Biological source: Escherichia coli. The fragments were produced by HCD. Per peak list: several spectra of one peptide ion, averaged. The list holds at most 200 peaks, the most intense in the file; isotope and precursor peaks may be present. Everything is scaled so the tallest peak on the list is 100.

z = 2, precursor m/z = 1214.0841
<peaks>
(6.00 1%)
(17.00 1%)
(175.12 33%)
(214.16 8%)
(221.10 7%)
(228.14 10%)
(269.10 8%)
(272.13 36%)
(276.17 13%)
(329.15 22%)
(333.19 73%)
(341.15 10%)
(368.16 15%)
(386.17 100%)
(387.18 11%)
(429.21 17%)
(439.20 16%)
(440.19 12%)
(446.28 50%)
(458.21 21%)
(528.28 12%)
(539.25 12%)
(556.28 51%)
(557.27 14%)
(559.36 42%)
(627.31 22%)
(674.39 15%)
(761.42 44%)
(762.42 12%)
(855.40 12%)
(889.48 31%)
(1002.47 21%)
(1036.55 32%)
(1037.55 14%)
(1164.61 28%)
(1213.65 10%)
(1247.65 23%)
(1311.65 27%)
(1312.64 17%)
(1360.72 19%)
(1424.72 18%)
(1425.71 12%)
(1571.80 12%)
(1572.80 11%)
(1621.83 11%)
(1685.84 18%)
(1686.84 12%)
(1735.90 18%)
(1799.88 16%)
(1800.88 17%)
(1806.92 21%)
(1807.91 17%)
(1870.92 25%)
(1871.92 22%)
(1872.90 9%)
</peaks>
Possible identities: {"(cm)-VDGGAVANNFLM(ox)QFQSDILGTR": 0.99}
Mods: carboxymethylation on the N-terminus and oxidation on M12; Calculated monoisotopic mass: 2426.1536 Da; Matched intensity: 63%; Bond coverage: 16 of 21; Protein: Glycerol kinase (glpK, P0A6F3); Location: 409-430; Taxon: Escherichia coli; Order taken from the database: V1-V6
Peaks accounted for: 333.19: y(3); 446.28: y(4); 761.42: y(7); 559.36: y(5); 175.12: y(1); 1036.55: y(9); 889.48: y(8); 1164.61: y(10); 1311.65: y(11); 1870.92: y(16); 1247.65: y(11)-CH4SO; 1871.92: y(16) isotope; 1806.92: y(16)-CH4SO; 1360.72: y(12)-CH4SO; 1685.84: y(14); 1424.72: y(12); 1735.90: y(15)-CH4SO; 1800.88: y(15) isotope; 1807.91: y(16)-CH4SO isotope; 1312.64: y(11) isotope; 1799.88: y(15); 674.39: y(6); 1037.55: y(9) isotope; 276.17: y(2); 1686.84: y(14) isotope; 1571.80: y(13); 539.25: b(6)-H2O; 1425.71: y(12) isotope; 762.42: y(7) isotope; 1621.83: y(14)-CH4SO; 1572.80: y(13) isotope; 228.14: GAV internal; 1872.90: y(16) 2nd isotope